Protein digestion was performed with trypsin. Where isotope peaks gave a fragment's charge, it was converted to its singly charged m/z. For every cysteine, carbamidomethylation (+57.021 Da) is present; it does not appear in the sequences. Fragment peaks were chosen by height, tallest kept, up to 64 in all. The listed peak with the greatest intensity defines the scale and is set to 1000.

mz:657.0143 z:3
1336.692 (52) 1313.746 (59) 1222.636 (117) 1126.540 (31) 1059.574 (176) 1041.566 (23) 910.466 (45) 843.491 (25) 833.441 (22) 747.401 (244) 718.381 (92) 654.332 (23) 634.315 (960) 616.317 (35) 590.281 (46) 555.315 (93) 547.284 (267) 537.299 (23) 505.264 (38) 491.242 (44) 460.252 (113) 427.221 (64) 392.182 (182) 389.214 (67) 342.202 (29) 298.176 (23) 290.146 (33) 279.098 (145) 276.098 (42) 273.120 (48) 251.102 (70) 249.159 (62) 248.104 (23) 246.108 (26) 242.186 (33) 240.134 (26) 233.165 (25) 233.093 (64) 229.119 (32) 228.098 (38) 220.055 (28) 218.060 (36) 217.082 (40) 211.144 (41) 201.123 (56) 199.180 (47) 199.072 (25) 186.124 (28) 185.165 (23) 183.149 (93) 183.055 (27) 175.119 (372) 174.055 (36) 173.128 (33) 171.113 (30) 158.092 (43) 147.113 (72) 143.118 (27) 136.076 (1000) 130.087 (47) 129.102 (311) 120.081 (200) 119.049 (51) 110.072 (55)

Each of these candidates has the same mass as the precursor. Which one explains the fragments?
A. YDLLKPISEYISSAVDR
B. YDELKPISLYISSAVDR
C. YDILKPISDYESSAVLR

A

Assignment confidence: confident, 99%
Fragment annotation: 136.076 = immonium Y, 143.118 = AV-28 internal, 158.092 = y1-17, 171.113 = AV internal, 173.128 = IS-28 internal, 175.119 = y1, 183.149 = PI-28 internal, 199.072 = SE-18 internal, 201.123 = IS internal, 211.144 = PI internal, 217.082 = SE internal, 228.098 = SSA-18 internal, 229.119 = DL internal, 242.186 = LK internal, 246.108 = SSA internal, 251.102 = a2, 273.120 = y2-17, 279.098 = b2, 290.146 = y2, 298.176 = PIS internal, 342.202 = DLL internal, 389.214 = y3, 392.182 = b3, 427.221 = PISE internal, 460.252 = y4, 505.264 = b4, 547.284 = y5, 590.281 = PISEY internal, 634.315 = y6, 747.401 = y7, 843.491 = b7, 910.466 = y8, 1041.566 = b9-18, 1059.574 = b9, 1126.540 = y10, 1222.636 = b10